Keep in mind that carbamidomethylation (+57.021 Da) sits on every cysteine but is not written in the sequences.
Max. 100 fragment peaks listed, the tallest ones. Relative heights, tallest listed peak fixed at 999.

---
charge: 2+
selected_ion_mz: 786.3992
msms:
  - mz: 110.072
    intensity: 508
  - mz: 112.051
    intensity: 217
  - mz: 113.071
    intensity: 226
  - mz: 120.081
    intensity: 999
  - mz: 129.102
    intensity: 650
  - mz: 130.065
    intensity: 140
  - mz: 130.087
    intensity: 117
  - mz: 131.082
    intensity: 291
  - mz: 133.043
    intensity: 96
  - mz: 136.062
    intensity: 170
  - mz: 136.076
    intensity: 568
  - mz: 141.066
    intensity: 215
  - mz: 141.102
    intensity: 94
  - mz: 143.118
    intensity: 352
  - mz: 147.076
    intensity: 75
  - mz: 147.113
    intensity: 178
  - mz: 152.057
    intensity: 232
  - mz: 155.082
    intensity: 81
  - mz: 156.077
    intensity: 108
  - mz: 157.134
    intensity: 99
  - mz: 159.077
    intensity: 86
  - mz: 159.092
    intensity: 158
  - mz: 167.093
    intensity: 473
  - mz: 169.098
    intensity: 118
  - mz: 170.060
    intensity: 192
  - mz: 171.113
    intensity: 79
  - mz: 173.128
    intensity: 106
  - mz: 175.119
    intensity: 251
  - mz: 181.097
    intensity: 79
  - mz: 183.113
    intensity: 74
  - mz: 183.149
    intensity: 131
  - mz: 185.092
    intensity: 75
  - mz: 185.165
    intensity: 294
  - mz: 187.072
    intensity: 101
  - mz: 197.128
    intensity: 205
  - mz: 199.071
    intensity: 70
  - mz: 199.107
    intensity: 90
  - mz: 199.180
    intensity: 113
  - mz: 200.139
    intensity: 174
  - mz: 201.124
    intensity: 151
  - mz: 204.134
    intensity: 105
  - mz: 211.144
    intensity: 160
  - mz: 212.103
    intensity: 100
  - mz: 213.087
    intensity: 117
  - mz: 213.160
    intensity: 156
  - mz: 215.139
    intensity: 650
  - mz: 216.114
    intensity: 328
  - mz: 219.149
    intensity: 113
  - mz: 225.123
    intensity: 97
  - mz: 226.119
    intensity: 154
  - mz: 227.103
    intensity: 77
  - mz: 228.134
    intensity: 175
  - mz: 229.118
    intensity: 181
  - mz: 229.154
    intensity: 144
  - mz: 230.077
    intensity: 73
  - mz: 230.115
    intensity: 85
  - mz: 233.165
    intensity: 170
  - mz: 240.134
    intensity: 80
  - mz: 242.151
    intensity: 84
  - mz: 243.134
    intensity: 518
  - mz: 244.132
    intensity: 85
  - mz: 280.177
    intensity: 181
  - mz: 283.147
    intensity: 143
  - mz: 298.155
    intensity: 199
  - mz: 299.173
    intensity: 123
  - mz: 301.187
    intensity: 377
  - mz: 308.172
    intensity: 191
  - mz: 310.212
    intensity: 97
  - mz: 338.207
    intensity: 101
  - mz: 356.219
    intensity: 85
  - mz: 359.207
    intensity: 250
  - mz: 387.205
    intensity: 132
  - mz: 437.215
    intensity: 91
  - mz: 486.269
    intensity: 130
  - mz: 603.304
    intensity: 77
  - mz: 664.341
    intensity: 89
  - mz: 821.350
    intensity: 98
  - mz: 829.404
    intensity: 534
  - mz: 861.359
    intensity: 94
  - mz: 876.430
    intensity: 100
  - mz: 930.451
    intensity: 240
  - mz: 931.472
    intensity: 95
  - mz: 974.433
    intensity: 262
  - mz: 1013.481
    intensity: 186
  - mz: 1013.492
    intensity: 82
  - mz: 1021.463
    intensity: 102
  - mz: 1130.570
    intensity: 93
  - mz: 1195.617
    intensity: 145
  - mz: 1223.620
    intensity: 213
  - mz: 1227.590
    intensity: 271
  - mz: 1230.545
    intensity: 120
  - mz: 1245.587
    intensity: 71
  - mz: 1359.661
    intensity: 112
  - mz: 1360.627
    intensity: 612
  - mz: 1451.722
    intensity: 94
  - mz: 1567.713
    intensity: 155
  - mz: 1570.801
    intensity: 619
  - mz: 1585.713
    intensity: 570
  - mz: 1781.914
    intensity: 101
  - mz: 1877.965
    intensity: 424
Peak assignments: y1 175.119; y5 603.304; y7 829.404; y8 930.451; y10 1130.570; y11 1245.587; b2 213.160; y11-H2O 1227.590; a2 185.165
Top hit: VLNDSLTPEIEADR, 90%
Modified residues: none; Chemical formula: C66H110N18O26; Mass error: -0.0 ppm; Share of listed intensity explained: 10%; Bonds covered: 7 of 13

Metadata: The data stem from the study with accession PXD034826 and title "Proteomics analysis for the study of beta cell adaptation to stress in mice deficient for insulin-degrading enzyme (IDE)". Organism of origin: Mus musculus. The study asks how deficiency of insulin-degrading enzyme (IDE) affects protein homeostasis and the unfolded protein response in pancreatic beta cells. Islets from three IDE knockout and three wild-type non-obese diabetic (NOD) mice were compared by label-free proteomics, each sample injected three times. Sample details: strain: NOD; material: pancreatic islets. Cleaved with trypsin. Analysis was carried out on timsTOF. Multiply charged fragments may be listed at their singly charged m/z, since the data were charge-deconvoluted.